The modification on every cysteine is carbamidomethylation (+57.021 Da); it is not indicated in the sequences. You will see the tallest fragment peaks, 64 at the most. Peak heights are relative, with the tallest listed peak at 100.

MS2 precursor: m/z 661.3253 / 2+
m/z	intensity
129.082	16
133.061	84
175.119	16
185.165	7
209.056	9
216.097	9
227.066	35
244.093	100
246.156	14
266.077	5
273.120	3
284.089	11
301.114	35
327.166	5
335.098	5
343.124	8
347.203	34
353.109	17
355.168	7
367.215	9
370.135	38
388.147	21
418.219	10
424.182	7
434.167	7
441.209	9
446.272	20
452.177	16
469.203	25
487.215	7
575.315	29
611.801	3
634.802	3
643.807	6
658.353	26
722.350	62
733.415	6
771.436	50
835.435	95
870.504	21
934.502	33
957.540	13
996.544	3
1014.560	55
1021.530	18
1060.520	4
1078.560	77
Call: DQGSVIM(ox)EVTAR
Conf.: confident
Molecular formula: C53H92N16O21S | Monoisotopic mass: 1320.6344 Da | Precursor error: +1.3 ppm | Share of listed intensity explained: 79% | Source protein: Vitellogenin-A1 (LOC108714181, A0A1L8GLM1) | Observed mass: 1320.636 Da | Stretches of unproven order: D1-Q2
Fragment assignments: b2 244.09, y7 835.44, y10 1078.56, y6 722.35, y10-CH4SO 1014.56, y7-CH4SO 771.44, b4-H2O 370.14, b3 301.11, b2-NH3 227.07, y3 347.20, y8 934.50, y5 575.32, y6-CH4SO 658.35, b5-H2O 469.20, b4 388.15, y8-CH4SO 870.50, y4 446.27, y9 1021.53, y1 175.12, y2 246.16, y9-CH4SO 957.54, b3-NH3 284.09, y7^2 418.22, a2 216.10, b5 487.22, a3 273.12

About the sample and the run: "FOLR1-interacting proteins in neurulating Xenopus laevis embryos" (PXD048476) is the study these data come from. Biological source: Xenopus laevis. The study asks how folate receptor 1 (FOLR1) acts during neural tube formation beyond its role in folate transport. FOLR1 was immunoprecipitated from lysates of neurulating Xenopus laevis embryos, and the co-precipitated proteins were identified by LC-MS/MS. Control immunoprecipitations used anti-GFP antibody or normal rabbit IgG. Peptides were produced with trypsin as the protease. Spectrometer: Q Exactive.